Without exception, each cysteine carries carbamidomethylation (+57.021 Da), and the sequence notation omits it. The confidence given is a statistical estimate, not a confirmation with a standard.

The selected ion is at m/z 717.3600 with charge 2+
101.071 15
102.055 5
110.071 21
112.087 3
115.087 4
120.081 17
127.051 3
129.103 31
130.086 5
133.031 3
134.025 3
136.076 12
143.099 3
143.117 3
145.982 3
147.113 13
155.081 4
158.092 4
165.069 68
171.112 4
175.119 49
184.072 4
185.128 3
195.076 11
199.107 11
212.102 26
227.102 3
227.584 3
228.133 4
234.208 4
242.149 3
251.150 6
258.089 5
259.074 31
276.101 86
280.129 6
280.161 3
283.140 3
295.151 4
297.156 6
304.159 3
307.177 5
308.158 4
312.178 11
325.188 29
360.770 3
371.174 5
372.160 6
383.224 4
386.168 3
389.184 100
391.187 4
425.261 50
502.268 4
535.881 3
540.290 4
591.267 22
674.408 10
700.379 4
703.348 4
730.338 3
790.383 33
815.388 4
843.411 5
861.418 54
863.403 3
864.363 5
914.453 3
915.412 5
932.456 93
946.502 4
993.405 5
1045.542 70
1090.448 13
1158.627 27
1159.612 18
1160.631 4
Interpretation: M[Oxidation]QLLAASYDLHR
How sure: 90%
Modified residues: oxidation on M1 | Molecular formula: C62H100N18O19S | Intensity explained: 68% | From protein: Spectrin beta chain, erythrocytic (SPTB, P11277) | Residues: 1790-1801 | Protein's organism: Homo sapiens
Peak assignments:
101.071,Q immonium
110.071,H immonium
112.087,R-17 immonium
136.076,Y immonium
158.092,y1-17
175.119,y1
185.128,internal-LA
212.102,b2-64
242.149,internal-QL
251.150,internal-LH
258.089,b2-18
259.074,b2-17
276.101,b2
295.151,y2-17
312.178,y2
325.188,b3-64
371.174,b3-18
372.160,b3-17
389.184,b3
425.261,y3
502.268,b4
540.290,y4
703.348,y5
790.383,y6
843.411,y7-18
861.418,y7
914.453,y8-18
932.456,y8
1045.542,y9
1158.627,y10

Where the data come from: Sample: Homo sapiens. The sample: material: lung tissue; clinical group: adjacent non-tumor lung; method: label-free LC-MS/MS, Q Exactive, basic reversed-phase fractionation; fraction: bRPLC fraction 02. Protein cleavage by trypsin. The spectra were recorded with HCD fragmentation.